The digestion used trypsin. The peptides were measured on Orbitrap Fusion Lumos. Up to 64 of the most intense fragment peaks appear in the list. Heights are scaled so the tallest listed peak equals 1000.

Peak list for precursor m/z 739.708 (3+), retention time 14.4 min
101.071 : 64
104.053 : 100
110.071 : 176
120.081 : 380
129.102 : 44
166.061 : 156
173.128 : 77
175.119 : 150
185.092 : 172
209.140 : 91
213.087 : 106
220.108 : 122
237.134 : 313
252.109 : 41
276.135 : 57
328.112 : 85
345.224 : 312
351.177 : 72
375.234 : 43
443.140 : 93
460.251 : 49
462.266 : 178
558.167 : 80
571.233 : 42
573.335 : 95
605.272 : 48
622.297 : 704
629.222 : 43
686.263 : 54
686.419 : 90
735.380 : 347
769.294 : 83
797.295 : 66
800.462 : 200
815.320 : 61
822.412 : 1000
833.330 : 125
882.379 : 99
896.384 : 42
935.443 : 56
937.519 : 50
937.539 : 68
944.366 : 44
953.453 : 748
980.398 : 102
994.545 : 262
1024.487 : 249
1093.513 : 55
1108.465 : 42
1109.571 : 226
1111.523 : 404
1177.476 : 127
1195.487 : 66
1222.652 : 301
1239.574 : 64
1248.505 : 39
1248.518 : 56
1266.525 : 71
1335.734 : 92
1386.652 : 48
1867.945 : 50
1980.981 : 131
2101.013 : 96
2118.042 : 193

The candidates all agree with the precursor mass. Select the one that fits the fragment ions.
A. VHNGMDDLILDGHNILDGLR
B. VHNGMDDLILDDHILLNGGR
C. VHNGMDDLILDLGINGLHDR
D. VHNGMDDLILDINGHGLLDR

Best fit: A
Matched b and y ions: 17 for A, 11 for B, 11 for C and 12 for D.

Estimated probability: 99%
Fragment matches:
* 237.134 = b2
* 345.224 = y3
* 1222.652 = y11
* 994.545 = y9
* 1109.571 = y10
* 800.462 = y7
* 2118.042 = y19
* 110.071 = imm H
* 175.119 = y1
* 1980.981 = y18
* 104.053 = imm M
* 882.379 = b8
* 2101.013 = y19-NH3
* 573.335 = y5
* 1335.734 = y12
* 209.140 = a2
* 686.419 = y6
* 769.294 = b7
* 351.177 = b3
* 937.519 = y8
* 460.251 = y4